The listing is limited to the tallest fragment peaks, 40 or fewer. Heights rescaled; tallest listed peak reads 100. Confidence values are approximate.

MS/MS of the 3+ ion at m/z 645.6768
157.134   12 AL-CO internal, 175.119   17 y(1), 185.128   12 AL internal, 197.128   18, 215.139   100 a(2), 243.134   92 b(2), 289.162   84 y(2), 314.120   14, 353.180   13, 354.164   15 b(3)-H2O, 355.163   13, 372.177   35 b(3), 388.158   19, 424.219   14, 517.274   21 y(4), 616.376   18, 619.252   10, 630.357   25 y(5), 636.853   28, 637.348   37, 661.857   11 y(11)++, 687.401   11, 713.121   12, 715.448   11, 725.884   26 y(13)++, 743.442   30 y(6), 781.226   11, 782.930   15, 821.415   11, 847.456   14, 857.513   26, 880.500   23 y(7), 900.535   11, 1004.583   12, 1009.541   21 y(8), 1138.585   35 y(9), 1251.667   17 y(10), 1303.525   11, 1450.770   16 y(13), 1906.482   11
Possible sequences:
1. LEELGAALEEHLILDNR | confident
Chemical formula: C84H139N23O29; Monoisotopic mass: 1934.0109 Da; Error: -1.2 ppm; Bond coverage: 13 of 16; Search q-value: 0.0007; Neutral mass: 1934.009 Da; Order not fixed by the main ion series: L1-E2, G5-A6, L14-D15

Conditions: The digest was prepared with trypsin. The instrument used was Orbitrap Fusion.